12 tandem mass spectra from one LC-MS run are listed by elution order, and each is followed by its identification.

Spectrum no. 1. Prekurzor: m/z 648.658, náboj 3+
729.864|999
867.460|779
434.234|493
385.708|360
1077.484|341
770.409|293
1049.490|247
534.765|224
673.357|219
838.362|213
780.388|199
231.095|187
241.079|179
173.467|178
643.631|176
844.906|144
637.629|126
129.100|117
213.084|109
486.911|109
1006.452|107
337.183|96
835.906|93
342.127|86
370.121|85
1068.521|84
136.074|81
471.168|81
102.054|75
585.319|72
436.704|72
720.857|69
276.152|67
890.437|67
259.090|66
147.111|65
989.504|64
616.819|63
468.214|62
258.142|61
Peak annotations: 102.05 [Imm-E]; 136.07 [Imm-Y]; 213.08 [internal ET-H2O]; 231.10 [internal ET]; 258.14 [internal ISG]; 337.18 [y7²⁺]; 385.71 [y8²⁺]; 434.23 [y9²⁺]; 468.21 [b9²⁺]; 616.82 [y14-H2O²⁺]; 673.36 [y7]; 770.41 [y8]; 838.36 [b8]; 867.46 [y9]; 1006.45 [b10]; 1049.49 [a11]; 1077.48 [b11]
Peptide call: GRETYSSGPAAPPPISGGSR (confidence 90%)
Modified residues: none; Theoretical neutral mass: 1942.9497 Da; From protein: Fibrinogen beta chain (H4Q32_005524, A0ABQ8N0V5); Residues: 42-61; Organism: Labeo rohita; Precursor neutral mass: 1942.952 Da

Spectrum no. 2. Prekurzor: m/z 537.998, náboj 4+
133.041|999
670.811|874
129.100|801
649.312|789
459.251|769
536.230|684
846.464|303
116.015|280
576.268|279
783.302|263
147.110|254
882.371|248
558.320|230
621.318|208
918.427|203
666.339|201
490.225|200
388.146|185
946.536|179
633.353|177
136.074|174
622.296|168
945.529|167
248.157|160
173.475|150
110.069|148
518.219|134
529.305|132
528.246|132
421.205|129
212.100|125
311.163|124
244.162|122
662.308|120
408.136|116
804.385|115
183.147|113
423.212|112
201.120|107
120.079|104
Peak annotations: 110.07 [Imm-H]; 129.10 [y1-H2O]; 133.04 [Imm-C(cam)]; 136.07 [Imm-Y]; 147.11 [y1]; 212.10 [internal PN]; 248.16 [y2]; 408.14 [internal YED]; 421.21 [b3]; 459.25 [y4]; 518.22 [b4-H2O]; 528.25 [y9²⁺]; 536.23 [b4]; 558.32 [y5]; 621.32 [a5]; 649.31 [b5]; 670.81 [y12²⁺]; 804.39 [y7]; 918.43 [y8]
Peptide call: KYEDIC[Carbamidomethyl]PSTHNMDVPNTK (confidence 99%)
Modified residues: carbamidomethylation on C6; Theoretical neutral mass: 2147.9616 Da; From protein: non-specific serine/threonine protein kinase (ROHU_027119, A0A498MIC8); Residues: 1310-1327; Organism: Labeo rohita; Precursor neutral mass: 2147.963 Da

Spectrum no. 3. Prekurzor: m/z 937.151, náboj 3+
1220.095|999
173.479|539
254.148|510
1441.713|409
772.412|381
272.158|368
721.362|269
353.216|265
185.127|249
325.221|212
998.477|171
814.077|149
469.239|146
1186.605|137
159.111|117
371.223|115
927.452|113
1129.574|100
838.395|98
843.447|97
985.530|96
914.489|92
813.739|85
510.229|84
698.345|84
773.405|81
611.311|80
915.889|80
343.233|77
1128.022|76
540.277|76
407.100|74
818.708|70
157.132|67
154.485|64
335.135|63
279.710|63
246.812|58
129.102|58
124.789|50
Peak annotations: 129.10 [y1-H2O]; 157.13 [a2]; 185.13 [b2]; 254.15 [b3-H2O]; 272.16 [b3]; 343.23 [a4]; 353.22 [b4-H2O]; 371.22 [b4]; 469.24 [internal PSGGAV]; 721.36 [y16²⁺]; 772.41 [y7]; 843.45 [y8]; 914.49 [y9]; 985.53 [y10]; 1129.57 [y12]; 1186.61 [y13]; 1220.10 [y29²⁺]; 1441.71 [y16]
Peptide call: LASVPSGGAVAASSAAAPSAGGSAAAPAAEEKK (confidence 90%)
Modified residues: none; Theoretical neutral mass: 2808.4254 Da; From protein: Large ribosomal subunit protein P2 (ROHU_009309, A0A498N7B5); Residues: 85-117; Organism: Labeo rohita; Precursor neutral mass: 2808.431 Da

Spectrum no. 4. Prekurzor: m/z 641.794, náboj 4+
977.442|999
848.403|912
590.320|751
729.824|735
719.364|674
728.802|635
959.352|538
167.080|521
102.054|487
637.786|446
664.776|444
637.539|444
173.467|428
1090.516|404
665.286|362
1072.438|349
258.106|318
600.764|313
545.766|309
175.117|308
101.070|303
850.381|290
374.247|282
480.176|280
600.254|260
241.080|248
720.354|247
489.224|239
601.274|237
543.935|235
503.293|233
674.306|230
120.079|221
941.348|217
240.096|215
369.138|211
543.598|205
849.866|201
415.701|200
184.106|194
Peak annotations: 101.07 [a1]; 102.05 [Imm-E]; 175.12 [y1]; 240.10 [internal QE-H2O]; 258.11 [internal QE]; 374.25 [y3]; 415.70 [y7-H2O²⁺]; 480.18 [b8-NH3²⁺]; 489.22 [y8²⁺]; 503.29 [y4]; 545.77 [y9²⁺]; 590.32 [y5]; 600.25 [b10-H2O²⁺]; 664.78 [b11-H2O²⁺]; 719.36 [y6]; 728.80 [b12-H2O²⁺]; 848.40 [y7]; 849.87 [b14-H2O²⁺]; 977.44 [y8]
Peptide call: QMEDDRNSLQEQLEEESEAKR (confidence 85%); QEMDDRNSLQEQLEEESEAKR (confidence 5%)
Modified residues: none; Theoretical neutral mass: 2563.1456 Da; From protein: Myosin-11-like isoform X1 (ROHU_015601, A0A498NNZ3); Residues: 1216-1236; Organism: Labeo rohita; Precursor neutral mass: 2563.147 Da

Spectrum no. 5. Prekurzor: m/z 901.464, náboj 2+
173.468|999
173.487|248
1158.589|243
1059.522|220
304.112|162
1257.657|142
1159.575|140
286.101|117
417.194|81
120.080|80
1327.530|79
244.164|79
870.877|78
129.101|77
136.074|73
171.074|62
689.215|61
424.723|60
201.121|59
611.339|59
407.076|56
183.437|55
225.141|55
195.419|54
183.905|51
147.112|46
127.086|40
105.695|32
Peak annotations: 129.10 [y1-H2O]; 147.11 [y1]; 171.07 [b2-H2O]; 244.16 [y2]; 286.10 [b3-H2O]; 304.11 [b3]; 417.19 [b4]; 1059.52 [y10]; 1158.59 [y11]; 1257.66 [y12]
Peptide call: STDIQVVGDDLTVTNPK (confidence 90%)
Modified residues: none; Theoretical neutral mass: 1800.9105 Da; Precursor neutral mass: 1800.913 Da

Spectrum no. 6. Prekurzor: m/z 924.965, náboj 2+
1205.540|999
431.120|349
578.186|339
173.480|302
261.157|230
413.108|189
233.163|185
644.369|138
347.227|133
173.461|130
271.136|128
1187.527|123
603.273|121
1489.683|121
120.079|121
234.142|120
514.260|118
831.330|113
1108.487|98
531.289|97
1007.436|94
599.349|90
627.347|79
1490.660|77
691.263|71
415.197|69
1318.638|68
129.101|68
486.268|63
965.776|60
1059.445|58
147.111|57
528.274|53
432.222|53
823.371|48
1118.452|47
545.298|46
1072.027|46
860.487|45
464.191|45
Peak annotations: 120.08 [Imm-F]; 129.10 [y1-H2O]; 147.11 [y1]; 233.16 [a2]; 261.16 [b2]; 271.14 [internal VGN]; 514.26 [b5-NH3]; 531.29 [b5]; 603.27 [y11²⁺]; 627.35 [b6-NH3]; 644.37 [b6]; 1007.44 [y9]; 1108.49 [y10]; 1187.53 [y11-H2O]; 1205.54 [y11]; 1489.68 [y14]
Peptide call: LFVGNLPTGTTEEDVEK (confidence 90%)
Modified residues: none; Theoretical neutral mass: 1847.9153 Da; From protein: Non-POU domain-containing octamer-binding protein (H4Q32_003133, A0ABQ8MSE3); Residues: 74-90; Organism: Labeo rohita; Precursor neutral mass: 1847.915 Da

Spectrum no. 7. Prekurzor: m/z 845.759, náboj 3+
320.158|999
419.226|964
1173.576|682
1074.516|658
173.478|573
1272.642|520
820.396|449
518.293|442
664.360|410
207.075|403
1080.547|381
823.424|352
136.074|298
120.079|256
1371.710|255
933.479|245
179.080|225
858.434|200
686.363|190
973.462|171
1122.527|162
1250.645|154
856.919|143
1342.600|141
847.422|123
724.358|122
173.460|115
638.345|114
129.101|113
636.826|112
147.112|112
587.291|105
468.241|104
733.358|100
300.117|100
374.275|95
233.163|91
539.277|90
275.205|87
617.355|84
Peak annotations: 120.08 [Imm-F]; 129.10 [y1-H2O]; 136.07 [Imm-Y]; 147.11 [y1]; 275.21 [y2]; 300.12 [internal PSD]; 374.28 [y3]; 539.28 [internal PEAQL]; 638.35 [b6]; 733.36 [y6]; 820.40 [y7]; 823.42 [b8]; 856.92 [y15²⁺]; 933.48 [y8]; 1080.55 [y9]; 1122.53 [b11]; 1250.65 [y11]; 1342.60 [b13]
Peptide call: VPEAQLGQPSDYGLFLSDEDVKK (confidence 90%)
Modified residues: none; Theoretical neutral mass: 2534.2540 Da; From protein: Talin-1 isoform X1 (ROHU_010429, A0A498LW71); Residues: 36-58; Organism: Labeo rohita; Precursor neutral mass: 2534.255 Da

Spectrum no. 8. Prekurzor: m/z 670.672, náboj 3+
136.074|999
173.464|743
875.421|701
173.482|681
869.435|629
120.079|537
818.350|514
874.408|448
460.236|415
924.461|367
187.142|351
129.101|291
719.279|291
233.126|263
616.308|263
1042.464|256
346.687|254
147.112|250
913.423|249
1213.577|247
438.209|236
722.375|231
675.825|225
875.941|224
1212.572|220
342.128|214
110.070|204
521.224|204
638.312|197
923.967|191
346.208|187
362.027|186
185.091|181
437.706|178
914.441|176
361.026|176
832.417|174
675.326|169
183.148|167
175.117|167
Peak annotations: 110.07 [Imm-H]; 120.08 [Imm-F]; 129.10 [y1-H2O]; 136.07 [Imm-Y]; 147.11 [y1]; 233.13 [a2]; 346.21 [y4]; 638.31 [y6]; 675.33 [y13²⁺]; 675.83 [y13²⁺ iso1]; 923.97 [y18²⁺]; 924.46 [y18²⁺ iso1]
Peptide call: YPSLSLHGIEGAFYEAGAK (confidence 90%)
Modified residues: none; Theoretical neutral mass: 2008.9894 Da; Precursor neutral mass: 2008.994 Da

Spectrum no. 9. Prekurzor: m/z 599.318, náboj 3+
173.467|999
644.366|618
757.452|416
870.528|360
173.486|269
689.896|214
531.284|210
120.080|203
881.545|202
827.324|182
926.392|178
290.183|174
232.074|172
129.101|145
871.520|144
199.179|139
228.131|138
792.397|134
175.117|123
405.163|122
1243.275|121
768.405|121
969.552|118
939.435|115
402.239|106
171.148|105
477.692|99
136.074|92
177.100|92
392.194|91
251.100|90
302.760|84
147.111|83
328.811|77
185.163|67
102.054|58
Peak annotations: 102.05 [Imm-E]; 175.12 [y1]; 232.07 [b2]; 402.24 [y3]; 531.28 [y4]; 644.37 [y5]; 689.90 [y13²⁺]; 757.45 [y6]; 827.32 [b9]; 870.53 [y7]; 926.39 [b10]
Peptide call: AC[Carbamidomethyl]ADPPAGSVILLENLR (confidence 99%)
Modified residues: carbamidomethylation on C2; Theoretical neutral mass: 1794.9298 Da; Precursor neutral mass: 1794.932 Da

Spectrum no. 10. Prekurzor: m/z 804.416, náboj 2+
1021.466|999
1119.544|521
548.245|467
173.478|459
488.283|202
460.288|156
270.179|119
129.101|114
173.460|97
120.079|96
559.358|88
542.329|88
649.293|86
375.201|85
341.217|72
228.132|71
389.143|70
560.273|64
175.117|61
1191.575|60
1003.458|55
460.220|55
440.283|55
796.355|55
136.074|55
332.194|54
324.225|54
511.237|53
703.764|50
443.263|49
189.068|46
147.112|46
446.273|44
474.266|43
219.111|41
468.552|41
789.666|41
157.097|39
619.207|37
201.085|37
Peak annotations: 120.08 [Imm-F]; 129.10 [a2]; 147.11 [y1]; 157.10 [b2]; 219.11 [internal FA]; 270.18 [b3]; 332.19 [internal LFA]; 460.29 [a5]; 488.28 [b5]; 511.24 [y10²⁺]; 548.25 [y5]; 649.29 [y6]; 796.36 [y7]; 1003.46 [y10-H2O]; 1021.47 [y10]; 1191.58 [y12]
Peptide call: GVLFAVPGAFTPGC[Carbamidomethyl]SK (confidence 99%)
Modified residues: carbamidomethylation on C14; Theoretical neutral mass: 1606.8177 Da; Precursor neutral mass: 1606.817 Da

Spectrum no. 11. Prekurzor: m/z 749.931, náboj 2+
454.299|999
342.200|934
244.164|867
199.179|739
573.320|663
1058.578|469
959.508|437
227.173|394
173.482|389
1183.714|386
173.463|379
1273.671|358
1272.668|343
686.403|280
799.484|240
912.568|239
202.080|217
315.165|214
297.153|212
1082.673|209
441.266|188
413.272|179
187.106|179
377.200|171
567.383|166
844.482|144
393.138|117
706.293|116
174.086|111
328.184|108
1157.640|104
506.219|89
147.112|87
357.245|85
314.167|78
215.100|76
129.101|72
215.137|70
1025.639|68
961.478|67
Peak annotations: 129.10 [y1-H2O]; 147.11 [y1]; 187.11 [internal DV-CO]; 199.18 [a2]; 215.10 [internal DV]; 227.17 [b2]; 244.16 [y2]; 314.17 [internal DVV]; 328.18 [internal LDV]; 342.20 [b3]; 357.25 [y3]; 393.14 [internal DNY]; 413.27 [a4]; 441.27 [b4]; 454.30 [y4]; 506.22 [internal DNYI]; 567.38 [y5]; 844.48 [y7]; 959.51 [y8]; 1058.58 [y9]; 1157.64 [y10]; 1272.67 [y11]; 1273.67 [y11 iso1]
Peptide call: LLDVVDNYIPLPK (confidence 99%)
Modified residues: none; Theoretical neutral mass: 1497.8443 Da; From protein: Elongation factor Tu (ROHU_003787, A0A498NTL2); Residues: 234-246; Organism: Labeo rohita; Precursor neutral mass: 1497.847 Da
Likely co-fragmented peptide: NSITGLLLLPVTEK/2 at m/z 749.45, with 202.08 [b2]; 315.17 [b3]; 377.20 [y3]; 573.32 [y5]; 686.40 [y6]; 799.48 [y7]; 912.57 [y8]; 1082.67 [y10]; 1183.71 [y11]

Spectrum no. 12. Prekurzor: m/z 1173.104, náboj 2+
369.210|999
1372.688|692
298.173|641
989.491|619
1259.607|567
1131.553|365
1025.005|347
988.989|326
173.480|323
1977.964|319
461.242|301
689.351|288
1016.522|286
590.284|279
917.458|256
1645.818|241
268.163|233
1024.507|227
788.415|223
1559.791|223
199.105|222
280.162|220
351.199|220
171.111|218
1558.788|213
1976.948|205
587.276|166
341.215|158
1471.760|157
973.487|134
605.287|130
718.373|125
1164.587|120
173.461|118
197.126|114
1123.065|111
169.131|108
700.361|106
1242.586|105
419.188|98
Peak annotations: 169.13 [internal PV-CO]; 171.11 [a2]; 197.13 [internal PV]; 199.11 [b2]; 268.16 [internal PVA]; 280.16 [b3-H2O]; 298.17 [b3]; 341.22 [a4]; 351.20 [b4-H2O]; 369.21 [b4]; 419.19 [internal PSFS]; 461.24 [y5]; 590.28 [y6]; 605.29 [internal PSFSSV]; 689.35 [y7]; 700.36 [b7]; 788.42 [y8]; 917.46 [y9]; 973.49 [b10]; 988.99 [y19²⁺]; 989.49 [y19²⁺ iso1]; 1016.52 [y10]; 1024.51 [y20²⁺]; 1025.01 [y20²⁺ iso1]; 1131.55 [y11]; 1242.59 [y12-NH3]; 1259.61 [y12]; 1372.69 [y13]; 1471.76 [y14]; 1558.79 [y15]; 1559.79 [y15 iso1]; 1645.82 [y16]
Peptide call: TPVAPSFSSVIQDVEVVEGSAAR (confidence 99%)
Modified residues: none; Theoretical neutral mass: 2344.1911 Da; From protein: Myosin light chain kinase, smooth muscle (ROHU_036044, A0A498NP17); Residues: 791-813; Organism: Labeo rohita; Precursor neutral mass: 2344.193 Da

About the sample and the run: Sample: Labeo rohita. The sample: material: intestine tissue; treatment: vehicle (PBS injection); time: 48 hours post infection. Digest: trypsin. Instrument: Orbitrap Fusion, HCD.